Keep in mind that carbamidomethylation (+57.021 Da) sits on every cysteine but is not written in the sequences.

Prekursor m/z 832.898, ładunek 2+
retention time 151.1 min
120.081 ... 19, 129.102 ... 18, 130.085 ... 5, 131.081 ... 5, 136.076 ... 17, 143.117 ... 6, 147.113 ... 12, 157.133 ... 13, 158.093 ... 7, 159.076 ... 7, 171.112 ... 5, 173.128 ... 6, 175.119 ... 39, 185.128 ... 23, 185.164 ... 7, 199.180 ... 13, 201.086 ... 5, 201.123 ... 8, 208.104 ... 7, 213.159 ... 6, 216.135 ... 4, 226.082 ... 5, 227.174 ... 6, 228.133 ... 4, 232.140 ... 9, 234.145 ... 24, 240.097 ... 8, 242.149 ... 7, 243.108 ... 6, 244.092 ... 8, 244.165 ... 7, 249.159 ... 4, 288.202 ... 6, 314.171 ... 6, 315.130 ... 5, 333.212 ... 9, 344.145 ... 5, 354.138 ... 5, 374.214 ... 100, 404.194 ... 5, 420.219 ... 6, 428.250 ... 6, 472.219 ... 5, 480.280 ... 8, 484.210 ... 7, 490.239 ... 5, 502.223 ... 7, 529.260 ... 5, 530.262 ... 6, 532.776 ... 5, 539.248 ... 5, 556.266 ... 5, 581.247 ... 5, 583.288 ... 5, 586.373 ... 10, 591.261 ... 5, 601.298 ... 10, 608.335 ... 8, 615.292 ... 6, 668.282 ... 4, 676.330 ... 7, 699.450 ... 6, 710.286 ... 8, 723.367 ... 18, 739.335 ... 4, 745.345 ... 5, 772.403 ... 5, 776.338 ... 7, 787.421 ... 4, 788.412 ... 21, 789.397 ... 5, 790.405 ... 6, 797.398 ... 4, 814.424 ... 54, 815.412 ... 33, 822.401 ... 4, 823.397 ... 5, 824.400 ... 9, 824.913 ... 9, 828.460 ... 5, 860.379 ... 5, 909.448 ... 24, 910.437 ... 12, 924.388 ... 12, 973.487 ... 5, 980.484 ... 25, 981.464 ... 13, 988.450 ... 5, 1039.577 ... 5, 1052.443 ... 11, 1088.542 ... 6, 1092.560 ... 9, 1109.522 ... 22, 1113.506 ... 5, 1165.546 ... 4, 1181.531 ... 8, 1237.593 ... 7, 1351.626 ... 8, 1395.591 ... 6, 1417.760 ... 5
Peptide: IAENQEAWDQFVSK (99%)
Elemental formula: C74H109N19O25
Matched intensity: 28%
Cleavages seen: 12 of 13
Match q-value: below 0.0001
Neutral mass: 1663.781 Da
Residues the ladder does not order: I1-A2
Interpreted peaks: y1 147.113, y2 234.145, y3 333.212, y4 480.280, y5 608.335, y6 723.367, y7 909.448, y8 980.484, y9 1109.522, y10 1237.593, y11 1351.626, b2 185.128, b3 314.171, b5 556.266, y1-18 129.102, y1-17 130.085, y2-18 216.135, b5-17 539.248, b6-17 668.282, b7-17 739.335, a2 157.133, internal AEN 315.130, immonium F 120.081

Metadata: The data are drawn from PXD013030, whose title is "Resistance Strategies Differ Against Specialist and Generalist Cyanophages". Conditions of this sample: organism: Synechococcus; treatment: cyanophage infection. The digesting enzyme was trypsin. Setup: Q Exactive, HCD.